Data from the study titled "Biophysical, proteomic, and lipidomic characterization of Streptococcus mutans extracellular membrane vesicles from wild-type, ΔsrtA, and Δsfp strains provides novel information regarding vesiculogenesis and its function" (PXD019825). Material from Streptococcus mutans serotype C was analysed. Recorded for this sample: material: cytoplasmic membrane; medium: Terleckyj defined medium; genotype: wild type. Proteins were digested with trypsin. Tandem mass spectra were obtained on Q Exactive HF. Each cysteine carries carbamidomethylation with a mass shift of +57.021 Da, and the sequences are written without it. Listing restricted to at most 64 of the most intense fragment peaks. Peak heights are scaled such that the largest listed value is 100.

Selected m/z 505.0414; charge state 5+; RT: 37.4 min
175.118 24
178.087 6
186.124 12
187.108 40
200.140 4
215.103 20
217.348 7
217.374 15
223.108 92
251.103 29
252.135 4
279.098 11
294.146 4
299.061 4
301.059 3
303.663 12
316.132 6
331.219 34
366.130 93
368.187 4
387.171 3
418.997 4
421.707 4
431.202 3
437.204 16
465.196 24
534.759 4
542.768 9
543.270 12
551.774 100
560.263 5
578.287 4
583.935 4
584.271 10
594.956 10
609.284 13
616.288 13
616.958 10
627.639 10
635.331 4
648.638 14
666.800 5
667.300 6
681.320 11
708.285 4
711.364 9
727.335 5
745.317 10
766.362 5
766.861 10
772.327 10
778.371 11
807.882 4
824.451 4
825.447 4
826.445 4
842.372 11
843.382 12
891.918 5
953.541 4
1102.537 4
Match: SYDVLPPAM(ox)AKDDPYSAHTDRR
Assignment confidence: 99%
Alternative assignments: nothing close
PTMs: oxidation on M9
Calculated monoisotopic mass: 2520.1703 Da
Mass error: +0.1 ppm
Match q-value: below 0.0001
From protein: 2,3-bisphosphoglycerate-dependent phosphoglycerate mutase (gpmA, P59161)
Species: Streptococcus mutans
Order taken from the database: S1-Y2, A10-K11, P14-Y15, S16-D20
Assignments: 175.118 y1 | 187.108 internal DV-CO | 200.140 internal AK | 215.103 internal DV | 223.108 a2 | 251.103 b2 | 279.098 internal YD | 316.132 internal PAM(ox) | 331.219 y2 | 366.130 b3 | 368.187 y9+++ | 387.171 internal PAM(ox)A | 421.707 y7++ | 437.204 a4 | 465.196 b4 | 542.768 y9-H2O++ | 543.270 y9-H2O++ isotope | 551.774 y9++ | 560.263 y14+++ | 578.287 b5 | 583.935 y15+++ | 609.284 y10++ | 616.288 y16+++ | 648.638 y17+++ | 666.800 y11++ | 667.300 y11++ isotope | 766.362 y13++ | 766.861 y13++ isotope | 1102.537 y9